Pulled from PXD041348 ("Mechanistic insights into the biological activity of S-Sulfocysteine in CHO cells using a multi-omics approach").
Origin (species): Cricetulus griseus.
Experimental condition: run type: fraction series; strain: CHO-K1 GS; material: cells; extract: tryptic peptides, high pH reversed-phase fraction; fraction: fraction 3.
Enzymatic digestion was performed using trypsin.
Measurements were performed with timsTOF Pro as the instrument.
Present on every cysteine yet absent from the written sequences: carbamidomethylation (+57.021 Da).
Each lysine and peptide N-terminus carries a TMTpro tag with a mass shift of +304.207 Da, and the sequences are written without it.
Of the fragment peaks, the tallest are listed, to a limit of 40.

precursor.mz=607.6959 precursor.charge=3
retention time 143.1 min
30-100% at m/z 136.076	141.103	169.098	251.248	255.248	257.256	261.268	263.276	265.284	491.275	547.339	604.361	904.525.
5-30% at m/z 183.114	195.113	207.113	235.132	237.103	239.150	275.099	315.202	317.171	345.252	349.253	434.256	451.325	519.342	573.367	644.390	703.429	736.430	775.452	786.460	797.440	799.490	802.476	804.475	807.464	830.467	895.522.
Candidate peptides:
1. ADLVTIPAYVTVVR: 99%
Precursor error: -4.0 ppm; Intensity explained: 27%; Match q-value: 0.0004; Residues whose order the peaks leave open: A1-D2, V10-R14
Peak labels:
mz,ion
136.076,Imm-Y
491.275,b2
573.367,y5
604.361,b3
703.429,b4
736.430,y6
786.460,b5-H2O
804.475,b5
807.464,y7
904.525,y8